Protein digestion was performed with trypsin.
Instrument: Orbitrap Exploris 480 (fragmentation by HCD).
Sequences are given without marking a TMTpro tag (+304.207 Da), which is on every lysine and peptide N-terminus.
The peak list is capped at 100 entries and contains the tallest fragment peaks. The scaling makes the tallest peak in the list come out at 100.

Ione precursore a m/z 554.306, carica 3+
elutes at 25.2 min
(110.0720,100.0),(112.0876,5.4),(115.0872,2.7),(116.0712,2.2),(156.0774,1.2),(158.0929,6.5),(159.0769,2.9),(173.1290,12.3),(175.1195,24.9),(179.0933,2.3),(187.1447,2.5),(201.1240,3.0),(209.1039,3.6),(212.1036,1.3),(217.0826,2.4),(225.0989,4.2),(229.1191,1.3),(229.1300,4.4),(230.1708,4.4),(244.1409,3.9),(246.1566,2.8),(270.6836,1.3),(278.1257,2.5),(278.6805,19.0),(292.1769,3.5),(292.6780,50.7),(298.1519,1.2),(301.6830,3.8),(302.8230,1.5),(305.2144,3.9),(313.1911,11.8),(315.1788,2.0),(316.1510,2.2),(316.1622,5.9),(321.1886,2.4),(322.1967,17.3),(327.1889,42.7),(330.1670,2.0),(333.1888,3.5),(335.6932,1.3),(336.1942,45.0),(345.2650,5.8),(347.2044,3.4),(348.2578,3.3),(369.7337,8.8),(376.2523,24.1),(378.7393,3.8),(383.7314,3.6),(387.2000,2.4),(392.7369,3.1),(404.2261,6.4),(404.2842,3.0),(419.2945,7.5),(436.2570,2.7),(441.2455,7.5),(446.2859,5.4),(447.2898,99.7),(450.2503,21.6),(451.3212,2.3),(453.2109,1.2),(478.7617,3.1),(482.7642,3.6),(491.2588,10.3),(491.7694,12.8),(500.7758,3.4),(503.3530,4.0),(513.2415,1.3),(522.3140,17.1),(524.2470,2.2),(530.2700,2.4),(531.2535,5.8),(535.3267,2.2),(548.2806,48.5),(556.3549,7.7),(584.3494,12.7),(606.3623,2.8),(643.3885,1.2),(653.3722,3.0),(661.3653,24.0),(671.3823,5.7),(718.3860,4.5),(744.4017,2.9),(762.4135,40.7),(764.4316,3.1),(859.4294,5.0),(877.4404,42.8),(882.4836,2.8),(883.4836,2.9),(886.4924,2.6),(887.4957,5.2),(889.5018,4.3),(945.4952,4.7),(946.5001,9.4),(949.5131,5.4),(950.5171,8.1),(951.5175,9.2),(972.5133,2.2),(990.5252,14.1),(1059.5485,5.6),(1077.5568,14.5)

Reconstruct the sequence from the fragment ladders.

Neutral mass 1659.896 Da (precursor m/z 554.306, 3+).

The y ions, taken from the C-terminus, build up from water plus a proton (19.018):
y1 175.1195: +156.1017 = R
y2 246.1566: +71.0371 = A
y3 333.1888: +87.0322 = S
y4 404.2261: +71.0373 = A
y5 491.2588: +87.0327 = S
y6 548.2806: +57.0218 = G
y7 661.3653: +113.0847 = L/I
y8 762.4135: +101.0482 = T
y9 877.4404: +115.0269 = D
y10 990.5252: +113.0848 = L/I
y11 1077.5568: +87.0316 = S
Delta mass, final y ion to intact peptide (MH+): 583.35 = an unassigned stretch

Series: b; read from: N-terminus; start: a proton (1.007):
b1 376.2523: +375.2450 = A with the terminal +304.21
b2 447.2898: +71.0375 = A
b3 584.3494: +137.0596 = H
b4 671.3823: +87.0329 = S

The spectrum is assigned to AAHSIDTLGSASAR, calculated mass 1659.886 Da. The masses do not tell L from I, so that choice is not read from the ladders.

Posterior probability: 0.99
Peak annotations: 110.07 immonium H, 112.09 immonium R-NH3, 158.09 y1-NH3, 159.08 internal SA, 173.13 internal SI-CO, 175.12 y1, 201.12 internal SI, 209.10 internal AH, 217.08 internal DT, 225.10 internal HS, 229.12 internal ID, 229.13 y2-NH3, 246.16 y2, 292.68 b3++, 305.21 intact tag, 315.18 y3-H2O, 316.15 internal SID, 316.16 y3-NH3, 327.19 b4-H2O++, 330.17 internal IDT, 333.19 y3, 336.19 b4++, 348.26 a1, 376.25 b1, 383.73 b5-H2O++, 387.20 y4-NH3, 392.74 b5++, 404.23 y4, 419.29 a2, 441.25 b6-H2O++, 447.29 b2, 450.25 b6++, 453.21 internal HSID, 491.26 y5, 491.77 b7-H2O++, 500.78 b7++, 530.27 y6-H2O, 531.25 y6-NH3, 548.28 y6, 556.35 a3, 584.35 b3, 643.39 a4, 653.37 b4-H2O, 661.37 y7, 671.38 b4, 744.40 y8-H2O, 762.41 y8, 859.43 y9-H2O, 877.44 y9, 972.51 y10-H2O, 990.53 y10, 1059.55 y11-H2O, 1077.56 y11